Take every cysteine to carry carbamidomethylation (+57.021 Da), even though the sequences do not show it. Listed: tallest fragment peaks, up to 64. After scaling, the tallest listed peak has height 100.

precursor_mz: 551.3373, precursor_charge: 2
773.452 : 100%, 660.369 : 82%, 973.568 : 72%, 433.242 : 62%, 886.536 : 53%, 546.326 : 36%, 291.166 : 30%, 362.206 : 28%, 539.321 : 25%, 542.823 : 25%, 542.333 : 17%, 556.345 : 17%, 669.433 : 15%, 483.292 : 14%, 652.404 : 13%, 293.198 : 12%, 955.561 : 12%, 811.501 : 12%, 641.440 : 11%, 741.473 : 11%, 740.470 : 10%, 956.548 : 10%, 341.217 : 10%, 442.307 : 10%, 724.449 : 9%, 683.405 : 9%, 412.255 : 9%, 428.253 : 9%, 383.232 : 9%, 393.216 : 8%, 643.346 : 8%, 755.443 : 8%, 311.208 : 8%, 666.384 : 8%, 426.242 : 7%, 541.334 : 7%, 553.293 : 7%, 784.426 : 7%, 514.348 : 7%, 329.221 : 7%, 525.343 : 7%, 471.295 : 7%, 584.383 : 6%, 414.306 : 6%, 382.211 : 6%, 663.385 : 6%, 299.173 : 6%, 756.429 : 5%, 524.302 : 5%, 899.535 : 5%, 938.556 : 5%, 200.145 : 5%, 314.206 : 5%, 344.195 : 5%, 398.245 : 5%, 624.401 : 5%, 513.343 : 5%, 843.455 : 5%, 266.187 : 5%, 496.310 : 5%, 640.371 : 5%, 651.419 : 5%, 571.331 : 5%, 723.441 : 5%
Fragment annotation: 291.166: y3 +SGK, 362.206: y4 +A, 433.242: y5 +A, 546.326: y6 +I, 660.369: y7 +N, 773.452: y8 +L, 886.536: y9 +L, 973.568: y10 +S, 329.221: b3 +KSL, 442.307: b4 +L, 556.345: b5 +N, 669.433: b6 +I, 740.470: b7 +A, 811.501: b8 +A, 955.561: b10 +SG, 344.195: y4-H2O, 643.346: y7-NH3, 755.443: y8-H2O, 756.429: y8-NH3, 956.548: y10-NH3, 311.208: b3-H2O, 539.321: b5-NH3, 651.419: b6-H2O, 652.404: b6-NH3, 723.441: b7-NH3, 414.306: a4, 641.440: a6, 542.333: p-H2O²⁺, 542.823: p-NH3²⁺, 299.173: internal NIA, 314.206: internal SLL, 341.217: internal LLN, 412.255: internal LNIA, 428.253: internal SLLN
Candidates, best first: {"KSLLNIAASGK": 0.50, "KSILNIAASGK": 0.50}
These differ only by I and L, which have the same mass.

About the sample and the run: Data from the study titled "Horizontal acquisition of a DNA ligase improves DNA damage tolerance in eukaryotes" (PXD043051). This one is from Adineta vaga. Sample details: material: whole animal soluble protein extract. The peptides result from digestion with trypsin. The instrument was timsTOF Pro.